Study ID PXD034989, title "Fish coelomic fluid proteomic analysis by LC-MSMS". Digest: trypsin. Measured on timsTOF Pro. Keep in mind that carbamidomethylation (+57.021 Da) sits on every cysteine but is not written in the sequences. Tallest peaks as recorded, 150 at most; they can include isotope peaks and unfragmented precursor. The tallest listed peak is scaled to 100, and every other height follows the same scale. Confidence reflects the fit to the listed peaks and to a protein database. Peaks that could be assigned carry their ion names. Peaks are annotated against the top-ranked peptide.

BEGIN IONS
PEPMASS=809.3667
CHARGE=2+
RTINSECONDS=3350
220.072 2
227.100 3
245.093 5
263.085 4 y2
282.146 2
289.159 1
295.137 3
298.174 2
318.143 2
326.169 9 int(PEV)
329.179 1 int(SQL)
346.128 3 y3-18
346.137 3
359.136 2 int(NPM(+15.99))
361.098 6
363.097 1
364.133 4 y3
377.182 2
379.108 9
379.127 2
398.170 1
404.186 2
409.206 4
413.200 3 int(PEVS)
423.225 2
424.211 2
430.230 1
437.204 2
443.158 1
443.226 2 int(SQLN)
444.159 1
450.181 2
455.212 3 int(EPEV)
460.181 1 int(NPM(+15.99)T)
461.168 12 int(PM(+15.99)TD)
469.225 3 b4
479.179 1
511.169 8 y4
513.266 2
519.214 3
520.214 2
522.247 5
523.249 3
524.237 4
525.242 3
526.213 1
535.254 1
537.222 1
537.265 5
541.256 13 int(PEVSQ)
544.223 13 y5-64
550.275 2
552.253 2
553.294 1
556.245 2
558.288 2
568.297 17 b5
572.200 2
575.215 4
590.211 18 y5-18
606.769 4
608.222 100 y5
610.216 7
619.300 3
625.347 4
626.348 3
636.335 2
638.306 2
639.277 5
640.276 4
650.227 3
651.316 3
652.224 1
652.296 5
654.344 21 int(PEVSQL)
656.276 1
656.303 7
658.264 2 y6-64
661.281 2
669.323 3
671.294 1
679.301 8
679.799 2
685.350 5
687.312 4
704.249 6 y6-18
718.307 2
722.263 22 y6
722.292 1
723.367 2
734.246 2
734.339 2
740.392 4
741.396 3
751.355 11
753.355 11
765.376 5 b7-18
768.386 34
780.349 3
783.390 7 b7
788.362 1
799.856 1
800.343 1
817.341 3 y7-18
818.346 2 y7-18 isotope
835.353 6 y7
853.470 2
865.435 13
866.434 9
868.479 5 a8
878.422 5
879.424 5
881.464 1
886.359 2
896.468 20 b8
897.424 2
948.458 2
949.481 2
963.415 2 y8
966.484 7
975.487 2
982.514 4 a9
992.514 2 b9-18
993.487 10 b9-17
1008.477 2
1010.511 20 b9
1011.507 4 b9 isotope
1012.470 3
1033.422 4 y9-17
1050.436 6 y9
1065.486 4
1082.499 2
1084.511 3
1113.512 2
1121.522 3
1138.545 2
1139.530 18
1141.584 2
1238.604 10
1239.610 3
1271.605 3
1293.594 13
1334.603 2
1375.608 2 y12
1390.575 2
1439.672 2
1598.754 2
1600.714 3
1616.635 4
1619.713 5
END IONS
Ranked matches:
1) LEPEVSQLNPM(+15.99)TDE | 99%
Molecular formula: C67H108N16O28S
Monoisotopic mass: 1616.7240 Da
Mass error: -3.2 ppm
Intensity explained: 48%
From protein: Lectin (LOC106597314, A0A1S3QVR5)
Location: 188-201
Observed mass: 1616.719 Da
Stretches of unproven order: L1-E2, P3-E4, D13-E14
Likely also present: CSMVGDTLTTFNNR, charge 2, m/z 808.36; its peaks: y2 289.159, b3 379.108, y4 550.275, b6 650.227, y5 651.316, y10 1138.545